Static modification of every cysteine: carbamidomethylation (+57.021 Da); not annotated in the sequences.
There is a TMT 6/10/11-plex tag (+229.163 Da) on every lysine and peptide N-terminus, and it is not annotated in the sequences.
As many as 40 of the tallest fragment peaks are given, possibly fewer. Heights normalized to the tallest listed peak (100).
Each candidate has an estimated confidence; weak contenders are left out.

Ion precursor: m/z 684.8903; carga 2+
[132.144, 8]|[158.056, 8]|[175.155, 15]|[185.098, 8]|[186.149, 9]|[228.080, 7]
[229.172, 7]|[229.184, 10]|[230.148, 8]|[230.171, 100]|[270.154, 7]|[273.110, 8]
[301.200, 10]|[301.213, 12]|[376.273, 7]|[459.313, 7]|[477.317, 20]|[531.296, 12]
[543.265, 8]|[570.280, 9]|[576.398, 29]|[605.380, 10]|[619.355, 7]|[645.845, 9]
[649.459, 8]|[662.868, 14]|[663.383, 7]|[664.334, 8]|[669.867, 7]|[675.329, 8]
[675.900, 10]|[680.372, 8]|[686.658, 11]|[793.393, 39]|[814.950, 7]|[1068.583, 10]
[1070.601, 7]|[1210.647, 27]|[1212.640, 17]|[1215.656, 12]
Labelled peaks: 376.273 = y1 +K, 477.317 = y2 +T, 576.398 = y3 +V, 1068.583 = y7, 301.213 = b1 +A, 531.296 = b3 +TE, 793.393 = b5 +FD, 459.313 = y2-H2O, 675.900 = precursor-H2O++, 230.171 = tag ion
Possible identities:
- ATEFDVTK (0.98)
Elemental formula: C56[13C]8H103N11[15N]2O19
Share of listed intensity explained: 46%
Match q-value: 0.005
From protein: Ribosomal protein L3 (HaLaN_24324, A0A6A0A2R5)
Position in protein: 296-303
Neutral mass: 1367.766 Da

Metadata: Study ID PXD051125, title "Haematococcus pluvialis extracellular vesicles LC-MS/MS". Recorded for this sample: organism: Haematococcus pluvialis; material: extracellular vesicles from culture medium; treatment: high light (350 µmol/m2/s) and sodium acetate (45 mM) stress; extract: exosome protein extraction kit, tryptic peptides; method: TMT labelling, HPLC fractionation, LC-MS/MS. The proteins were cleaved with trypsin.